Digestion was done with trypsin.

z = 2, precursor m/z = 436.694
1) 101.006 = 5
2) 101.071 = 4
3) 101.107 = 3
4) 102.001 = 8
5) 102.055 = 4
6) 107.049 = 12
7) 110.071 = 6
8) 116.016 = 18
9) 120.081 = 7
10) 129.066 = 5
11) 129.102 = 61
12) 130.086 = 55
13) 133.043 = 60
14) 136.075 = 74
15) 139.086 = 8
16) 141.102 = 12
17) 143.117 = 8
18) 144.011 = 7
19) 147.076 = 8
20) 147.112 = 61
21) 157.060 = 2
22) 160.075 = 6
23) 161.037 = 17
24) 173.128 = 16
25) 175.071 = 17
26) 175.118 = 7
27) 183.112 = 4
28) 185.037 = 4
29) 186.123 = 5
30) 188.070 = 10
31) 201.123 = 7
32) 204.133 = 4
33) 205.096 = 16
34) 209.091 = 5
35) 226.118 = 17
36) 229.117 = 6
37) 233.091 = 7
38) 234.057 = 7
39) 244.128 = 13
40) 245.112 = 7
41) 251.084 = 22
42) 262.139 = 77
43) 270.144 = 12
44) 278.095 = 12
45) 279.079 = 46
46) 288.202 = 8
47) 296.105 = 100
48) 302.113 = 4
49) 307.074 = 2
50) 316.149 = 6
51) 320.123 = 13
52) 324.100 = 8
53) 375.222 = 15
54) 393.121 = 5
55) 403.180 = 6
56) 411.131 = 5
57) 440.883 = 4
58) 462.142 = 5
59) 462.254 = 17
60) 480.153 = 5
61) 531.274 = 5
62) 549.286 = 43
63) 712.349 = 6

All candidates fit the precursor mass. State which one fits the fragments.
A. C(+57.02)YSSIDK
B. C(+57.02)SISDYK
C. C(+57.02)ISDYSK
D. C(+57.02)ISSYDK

A.

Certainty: 99%
Peak identities:
ion	m/z
y1	147.112
y2	262.139
y3	375.222
y4	462.254
y5	549.286
y6	712.349
b2	324.100
b3	411.131
y1-H2O	129.102
y1-NH3	130.086
y2-H2O	244.128
y2-NH3	245.112
y5-H2O	531.274
b3-H2O	393.121
b4-H2O	480.153
a1	133.043
a2	296.105
internal SS-CO	147.076
internal SS-H2O	157.060
internal SI-CO	173.128
internal SS	175.071
internal SI-H2O	183.112
internal SI	201.123
internal ID	229.117
internal SID	316.149
internal SSID	403.180
K immonium	101.107
Y immonium	136.075